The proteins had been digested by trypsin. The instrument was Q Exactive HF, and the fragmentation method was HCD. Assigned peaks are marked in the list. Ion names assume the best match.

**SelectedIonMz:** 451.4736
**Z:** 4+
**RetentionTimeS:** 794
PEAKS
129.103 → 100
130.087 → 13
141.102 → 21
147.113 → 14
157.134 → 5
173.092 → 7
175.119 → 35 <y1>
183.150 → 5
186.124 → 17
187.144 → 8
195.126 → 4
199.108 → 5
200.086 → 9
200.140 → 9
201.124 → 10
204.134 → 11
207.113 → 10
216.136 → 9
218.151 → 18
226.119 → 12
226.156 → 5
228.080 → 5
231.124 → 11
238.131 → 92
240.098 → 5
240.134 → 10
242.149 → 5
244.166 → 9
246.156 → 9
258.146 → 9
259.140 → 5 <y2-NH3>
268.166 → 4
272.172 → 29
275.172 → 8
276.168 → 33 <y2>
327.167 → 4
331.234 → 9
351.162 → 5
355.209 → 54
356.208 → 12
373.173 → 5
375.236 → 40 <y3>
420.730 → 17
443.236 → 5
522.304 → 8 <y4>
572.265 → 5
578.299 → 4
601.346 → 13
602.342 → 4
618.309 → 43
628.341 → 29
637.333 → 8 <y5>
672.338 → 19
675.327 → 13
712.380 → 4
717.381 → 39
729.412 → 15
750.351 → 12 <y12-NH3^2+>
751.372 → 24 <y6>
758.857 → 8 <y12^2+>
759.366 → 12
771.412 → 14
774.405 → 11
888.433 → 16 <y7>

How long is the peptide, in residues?
A total of 15 residues.

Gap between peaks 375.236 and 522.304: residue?
For a gap of 147.068, the match is phenylalanine (F), with residue mass 147.068.

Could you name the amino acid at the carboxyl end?
It is arginine (R).

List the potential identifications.
ASKEDQQKHNDFVTR
Assignment confidence: confident

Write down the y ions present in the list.
y1, y2, y3, y4, y5, y6, y7 and y12.

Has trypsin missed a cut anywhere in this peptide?
2 (after K3 and K8).